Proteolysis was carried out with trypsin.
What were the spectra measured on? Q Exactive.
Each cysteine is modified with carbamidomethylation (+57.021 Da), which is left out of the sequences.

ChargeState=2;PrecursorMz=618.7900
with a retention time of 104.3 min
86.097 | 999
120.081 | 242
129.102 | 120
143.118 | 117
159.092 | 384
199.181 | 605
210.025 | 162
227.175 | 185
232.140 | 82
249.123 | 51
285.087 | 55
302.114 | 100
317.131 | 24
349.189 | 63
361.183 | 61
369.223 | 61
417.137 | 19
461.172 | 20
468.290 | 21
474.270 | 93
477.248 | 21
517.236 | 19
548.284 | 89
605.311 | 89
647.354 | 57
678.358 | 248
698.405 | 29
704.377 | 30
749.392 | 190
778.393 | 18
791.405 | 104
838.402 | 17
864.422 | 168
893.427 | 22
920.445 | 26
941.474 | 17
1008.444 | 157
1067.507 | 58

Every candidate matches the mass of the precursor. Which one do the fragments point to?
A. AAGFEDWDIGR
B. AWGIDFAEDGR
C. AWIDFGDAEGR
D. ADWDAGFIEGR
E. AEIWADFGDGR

D, ADWDAGFIEGR. Matched b and y ions: 1 for A, 1 for B, 2 for C, 6 for D and 1 for E.

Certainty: strong
Peak identities: 86.097 immonium L/I | 120.081 immonium F | 159.092 immonium W | 232.140 y2 | 302.114 DW internal | 361.183 y3 | 417.137 DWD internal | 474.270 y4 | 517.236 y9-NH3++ | 678.358 y6 | 749.392 y7 | 864.422 y8
Likely interfering peptide: LIDDMVAQAMK, charge 2, m/z 617.81; its peaks: 227.175 b2 | 349.189 y3 | 477.248 y4 | 548.284 y5 | 647.354 y6 | 778.393 y7 | 893.427 y8 | 1008.444 y9